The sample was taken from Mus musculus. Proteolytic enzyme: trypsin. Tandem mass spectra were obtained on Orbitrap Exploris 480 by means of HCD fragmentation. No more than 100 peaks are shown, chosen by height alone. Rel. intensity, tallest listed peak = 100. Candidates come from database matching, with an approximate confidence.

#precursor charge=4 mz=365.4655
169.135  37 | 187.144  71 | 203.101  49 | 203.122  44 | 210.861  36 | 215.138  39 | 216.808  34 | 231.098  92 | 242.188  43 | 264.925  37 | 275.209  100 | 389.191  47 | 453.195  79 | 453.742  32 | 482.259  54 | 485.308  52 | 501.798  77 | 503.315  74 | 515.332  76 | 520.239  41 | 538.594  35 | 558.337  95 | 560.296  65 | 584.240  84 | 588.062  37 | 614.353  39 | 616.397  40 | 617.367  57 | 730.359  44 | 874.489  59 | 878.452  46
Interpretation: ITELKEEIEVKK (0.99)
PTMs: none; Calculated monoisotopic mass: 1457.8341 Da; Precursor error: -0.8 ppm; Bonds covered: 7 of 11; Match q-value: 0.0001; From protein: Prefoldin subunit 4 (Pfdn4, Q3UWL8); Protein positions: 33-44; Taxon: Mus musculus; Precursor neutral mass: 1457.833 Da; Residues the ladder does not order: I1-T2, E9-V10
Fragment matches: a_2 (187.144); b_2 (215.138); y_2 (275.209); y_4-H2O (485.308); y_8 2+ (501.798); y_4 (503.315); y_9 2+ (558.337); y_10-NH3 2+ (614.353); y_5 (616.397); y_7 (874.489)